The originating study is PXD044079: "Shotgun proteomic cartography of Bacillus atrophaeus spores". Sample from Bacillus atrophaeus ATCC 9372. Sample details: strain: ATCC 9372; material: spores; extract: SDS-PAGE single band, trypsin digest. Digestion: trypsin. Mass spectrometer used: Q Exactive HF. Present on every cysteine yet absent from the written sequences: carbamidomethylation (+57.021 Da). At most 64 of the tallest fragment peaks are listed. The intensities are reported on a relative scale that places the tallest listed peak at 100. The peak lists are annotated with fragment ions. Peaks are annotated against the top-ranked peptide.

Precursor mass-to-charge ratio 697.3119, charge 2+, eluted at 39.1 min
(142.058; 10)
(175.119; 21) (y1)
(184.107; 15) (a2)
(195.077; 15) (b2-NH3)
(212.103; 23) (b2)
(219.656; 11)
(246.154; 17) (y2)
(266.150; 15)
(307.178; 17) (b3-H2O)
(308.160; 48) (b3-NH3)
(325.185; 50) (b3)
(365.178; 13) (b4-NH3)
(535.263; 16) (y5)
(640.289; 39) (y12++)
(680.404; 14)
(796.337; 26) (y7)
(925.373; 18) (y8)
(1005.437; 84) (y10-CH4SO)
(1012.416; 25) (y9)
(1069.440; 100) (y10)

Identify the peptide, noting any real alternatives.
{"NPIGSENM(+15.99)TGMAR": "98%"}

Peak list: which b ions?
b2 and b3.

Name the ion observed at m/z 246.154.
m/z 246.154 = y2; the last 2 residues (AR), charge 1+.

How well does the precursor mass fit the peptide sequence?
The theoretical m/z is 697.3136, which gives an error of -2.4 ppm.

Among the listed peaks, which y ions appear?
y1, y2, y5, y7, y8, y9, y10 and y12.